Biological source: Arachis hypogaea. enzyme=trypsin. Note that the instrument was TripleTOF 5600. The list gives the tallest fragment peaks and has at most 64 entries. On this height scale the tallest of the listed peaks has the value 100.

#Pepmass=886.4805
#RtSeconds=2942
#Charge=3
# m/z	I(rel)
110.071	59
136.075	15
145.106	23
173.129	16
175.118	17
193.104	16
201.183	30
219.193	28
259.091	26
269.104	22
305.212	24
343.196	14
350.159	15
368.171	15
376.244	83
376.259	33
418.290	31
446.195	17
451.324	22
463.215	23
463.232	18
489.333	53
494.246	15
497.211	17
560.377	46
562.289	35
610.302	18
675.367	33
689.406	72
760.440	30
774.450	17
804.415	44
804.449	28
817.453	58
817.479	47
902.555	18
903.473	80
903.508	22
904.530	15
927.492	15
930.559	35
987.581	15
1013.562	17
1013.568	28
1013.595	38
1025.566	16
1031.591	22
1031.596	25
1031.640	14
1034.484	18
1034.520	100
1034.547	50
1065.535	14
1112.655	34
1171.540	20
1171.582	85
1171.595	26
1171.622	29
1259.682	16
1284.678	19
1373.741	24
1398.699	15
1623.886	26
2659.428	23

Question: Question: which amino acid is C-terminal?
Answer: R (arginine).

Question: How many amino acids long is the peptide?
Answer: Peptide length = 23 residues.

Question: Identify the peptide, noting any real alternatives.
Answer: [iTRAQ8plex]-ALAEAGLTVENIHMVEIVGSGSR (99%)

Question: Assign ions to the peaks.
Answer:
| m/z | ion |
|---|---|
| 175.118 | y1 |
| 463.232 | y5 |
| 562.289 | y6 |
| 675.367 | y7 |
| 804.415 | y8 |
| 903.473 | y9 |
| 1034.520 | y10 |
| 1171.595 | y11 |
| 1284.678 | y12 |
| 1398.699 | y13 |
| 376.244 | b1 |
| 489.333 | b2 |
| 560.377 | b3 |
| 689.406 | b4 |
| 760.440 | b5 |
| 817.479 | b6 |
| 930.559 | b7 |
| 1031.596 | b8 |
| 1259.682 | b10 |
| 1373.741 | b11 |
| 1623.886 | b13 |
| 927.492 | b15^2 |
| 446.195 | y5-NH3 |
| 1013.595 | b8-H2O |
| 1112.655 | b9-H2O |
| 902.555 | a7 |
| 269.104 | int HM |
| 343.196 | int AGLT |
| 368.171 | int HMV |
| 497.211 | int HMVE |
| 110.071 | immonium H |
| 305.212 | cleaved tag |

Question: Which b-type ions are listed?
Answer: b1, b2, b3, b4, b5, b6, b7, b8, b10, b11, b13 and b15.

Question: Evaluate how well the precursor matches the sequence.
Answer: Calculated m/z: 886.4793; error: +1.3 ppm.

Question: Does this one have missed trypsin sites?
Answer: Missed cleavages: none.

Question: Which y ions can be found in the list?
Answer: y1, y5, y6, y7, y8, y9, y10, y11, y12 and y13.